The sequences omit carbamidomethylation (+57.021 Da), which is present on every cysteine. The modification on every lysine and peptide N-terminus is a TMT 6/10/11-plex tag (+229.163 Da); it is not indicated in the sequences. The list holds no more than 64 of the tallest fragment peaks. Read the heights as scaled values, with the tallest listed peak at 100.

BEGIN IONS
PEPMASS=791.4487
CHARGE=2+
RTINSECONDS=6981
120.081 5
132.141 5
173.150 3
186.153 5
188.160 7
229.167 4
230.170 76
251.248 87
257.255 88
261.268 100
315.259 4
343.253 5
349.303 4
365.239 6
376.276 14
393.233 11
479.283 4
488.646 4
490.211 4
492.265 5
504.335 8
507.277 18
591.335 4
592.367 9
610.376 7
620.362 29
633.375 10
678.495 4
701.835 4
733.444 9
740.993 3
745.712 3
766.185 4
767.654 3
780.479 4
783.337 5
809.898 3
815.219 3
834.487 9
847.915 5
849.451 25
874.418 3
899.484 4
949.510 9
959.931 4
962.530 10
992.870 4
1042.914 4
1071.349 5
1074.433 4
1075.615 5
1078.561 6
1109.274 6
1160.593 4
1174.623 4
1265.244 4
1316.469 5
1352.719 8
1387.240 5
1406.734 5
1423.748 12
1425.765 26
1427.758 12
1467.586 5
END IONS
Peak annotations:
| m/z | ion |
|---|---|
| 376.28 | y_1 |
| 504.34 | y_3 |
| 633.38 | y_4 |
| 849.45 | y_6 |
| 962.53 | y_7 |
| 1075.62 | y_8 |
| 393.23 | b_1 |
| 507.28 | b_2 |
| 620.36 | b_3 |
| 733.44 | b_4 |
| 834.49 | b_5 |
| 949.51 | b_6 |
| 1078.56 | b_7 |
| 365.24 | a_1 |
| 479.28 | a_2 |
| 592.37 | a_3 |
| 230.17 | whole tag |
Rank 1: YNLITDEGAK [confident, 99%]
Molecular formula: C65[13C]8H118N14[15N]2O22
Monoisotopic mass: 1580.8816 Da
Share of listed intensity explained: 34%
Bond coverage: 8 of 9
Protein match: Uncharacterized protein (MGAL_10B026303, A0A8B6DHB8)
Taxon: Mytilus galloprovincialis
Stretches of unproven order: G8-A9

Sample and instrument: Derived from Mytilus galloprovincialis. The sample: run type: fraction series; material: gills; mixed conditions: control, solvent control (acetone) and TDCPP 10 µg/L at 7 and 28 days; extract: high pH reversed-phase peptide fraction; fraction: fraction 4. enzyme=trypsin. Data were collected on LTQ Orbitrap Elite.